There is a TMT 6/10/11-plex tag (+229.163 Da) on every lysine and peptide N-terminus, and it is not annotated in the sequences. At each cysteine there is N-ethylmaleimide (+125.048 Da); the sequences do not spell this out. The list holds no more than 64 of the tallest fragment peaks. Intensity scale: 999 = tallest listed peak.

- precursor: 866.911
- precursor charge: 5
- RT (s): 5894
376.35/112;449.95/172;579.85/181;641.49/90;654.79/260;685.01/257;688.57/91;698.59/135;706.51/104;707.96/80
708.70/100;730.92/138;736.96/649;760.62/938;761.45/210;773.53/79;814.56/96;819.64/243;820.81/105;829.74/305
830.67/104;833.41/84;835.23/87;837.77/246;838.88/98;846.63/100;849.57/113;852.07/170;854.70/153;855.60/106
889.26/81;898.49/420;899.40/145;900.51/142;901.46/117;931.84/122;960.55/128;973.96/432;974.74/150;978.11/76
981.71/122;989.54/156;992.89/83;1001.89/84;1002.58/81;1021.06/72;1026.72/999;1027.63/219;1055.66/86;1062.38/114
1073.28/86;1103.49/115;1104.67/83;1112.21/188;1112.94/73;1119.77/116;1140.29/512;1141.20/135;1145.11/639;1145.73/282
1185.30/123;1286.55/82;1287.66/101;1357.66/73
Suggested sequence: KKPIQEPEVPQMDAPSVKPIFGVPLVDAVER [confident]
Formula: C187[13C]16H333N43[15N]4O53S
Calculated monoisotopic mass: 4329.4946 Da
Share of listed intensity explained: 40%
Backbone bonds with an ion: 9 of 30
Source protein: RalA-binding protein 1 (Ralbp1, Q62172)
Measured neutral mass: 4329.519 Da
Labelled peaks:
mz,ion
449.95,y8^2
685.01,y17^3
706.51,b6^2 or y13^2
708.70,y18^3
819.64,b8^2
833.41,y21^3
898.49,y8
899.40,y8 iso1
973.96,y25^3 or b18^3
978.11,y16^2
981.71,b11^2
1026.72,y17^2
1062.38,y18^2
1112.21,b22^3
1119.77,y19^2
1140.29,b14^2
1145.11,b23^3
1185.30,y20^2

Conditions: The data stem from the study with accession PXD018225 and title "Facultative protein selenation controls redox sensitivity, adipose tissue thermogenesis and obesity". The sample is from Mus musculus. Digestion enzyme: trypsin. Precursors were fragmented using CID; instrument: LTQ Orbitrap Velos. Low-resolution MS/MS; allow 0.5 m/z on fragment masses.